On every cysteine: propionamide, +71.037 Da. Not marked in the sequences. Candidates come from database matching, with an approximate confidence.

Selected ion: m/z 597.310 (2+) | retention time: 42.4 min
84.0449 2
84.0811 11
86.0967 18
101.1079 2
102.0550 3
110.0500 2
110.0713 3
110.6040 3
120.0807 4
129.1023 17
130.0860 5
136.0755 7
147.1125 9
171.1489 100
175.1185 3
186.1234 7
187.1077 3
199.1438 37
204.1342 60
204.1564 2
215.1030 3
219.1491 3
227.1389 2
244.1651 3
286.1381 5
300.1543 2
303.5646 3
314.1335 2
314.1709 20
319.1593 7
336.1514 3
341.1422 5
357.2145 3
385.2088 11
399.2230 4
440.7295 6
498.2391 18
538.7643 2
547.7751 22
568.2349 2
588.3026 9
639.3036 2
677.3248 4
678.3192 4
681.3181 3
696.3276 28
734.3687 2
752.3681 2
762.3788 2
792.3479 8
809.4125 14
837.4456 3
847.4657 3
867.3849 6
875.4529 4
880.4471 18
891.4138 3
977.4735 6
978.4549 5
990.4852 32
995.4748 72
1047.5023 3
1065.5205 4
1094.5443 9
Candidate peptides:
* VVSIFGNTGDGK 90%
Calculated monoisotopic mass: 1192.6088 Da | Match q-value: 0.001 | Protein: Zinc finger FYVE domain-containing protein 1 (ZFYVE1, A0AAA9TAN7) | Organism: Bos taurus
Identified fragments:
m/z 84.0811: imm. K-NH3
m/z 86.0967: imm. L/I
m/z 101.1079: imm. K
m/z 120.0807: imm. F
m/z 129.1023: y1-H2O+
m/z 130.0860: y1-NH3+
m/z 147.1125: y1+
m/z 171.1489: a2+
m/z 186.1234: y2-H2O+
m/z 187.1077: y2-NH3+
m/z 199.1438: b2+
m/z 204.1342: y2+
m/z 319.1593: y3+
m/z 498.2391: y10++
m/z 538.7643: y11-H2O++
m/z 547.7751: y11++
m/z 588.3026: precursor-H2O++
m/z 847.4657: a9+
m/z 875.4529: b9+
m/z 891.4138: y9-NH3+
m/z 977.4735: y10-H2O+
m/z 978.4549: y10-NH3+
m/z 990.4852: b10+
m/z 995.4748: y10+
m/z 1047.5023: b11+
m/z 1094.5443: y11+

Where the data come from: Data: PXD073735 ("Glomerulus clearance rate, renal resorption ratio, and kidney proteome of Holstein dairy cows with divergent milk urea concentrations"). The sample under study is from Bos taurus. Digested with trypsin. Note that the instrument was Q Exactive HF.